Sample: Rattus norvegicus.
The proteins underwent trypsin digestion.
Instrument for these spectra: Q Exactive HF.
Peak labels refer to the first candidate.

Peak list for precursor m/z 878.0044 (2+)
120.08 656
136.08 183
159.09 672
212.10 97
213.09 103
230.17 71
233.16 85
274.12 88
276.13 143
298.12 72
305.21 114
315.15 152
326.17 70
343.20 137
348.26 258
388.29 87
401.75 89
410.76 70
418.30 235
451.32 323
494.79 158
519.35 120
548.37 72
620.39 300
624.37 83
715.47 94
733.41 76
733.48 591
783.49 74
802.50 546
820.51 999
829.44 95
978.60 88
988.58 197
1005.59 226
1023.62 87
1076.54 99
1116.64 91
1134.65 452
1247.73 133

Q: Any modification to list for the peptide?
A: Yes, this peptide has a TMTpro tag on the N-terminus.

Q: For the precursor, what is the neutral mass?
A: 1753.994 Da. Working: subtract the proton mass 1.00728 from the m/z, then multiply by 2.

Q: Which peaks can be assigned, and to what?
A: 418.30 b1, 519.35 b2, 620.39 b3, 733.48 b4, 820.51 b5, 1134.65 b7, 1247.73 b8, 343.20 y3-H2O, 715.47 b4-H2O, 802.50 b5-H2O, 988.58 b6-H2O, 1116.64 b7-H2O, 274.12 int. SW, 276.13 int. FQ, 315.15 int. WQ, 120.08 imm F, 159.09 imm W, 305.21 intact tag

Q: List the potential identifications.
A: [TMTpro]-LTTLSWQLFQTL
P(correct): 99%
Next best: none

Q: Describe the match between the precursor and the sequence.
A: m/z calculated: 878.0042. Resulting error: +0.2 ppm.

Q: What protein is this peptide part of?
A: NT-3 growth factor receptor (Ntrk3, Q03351), residues 139 to 150.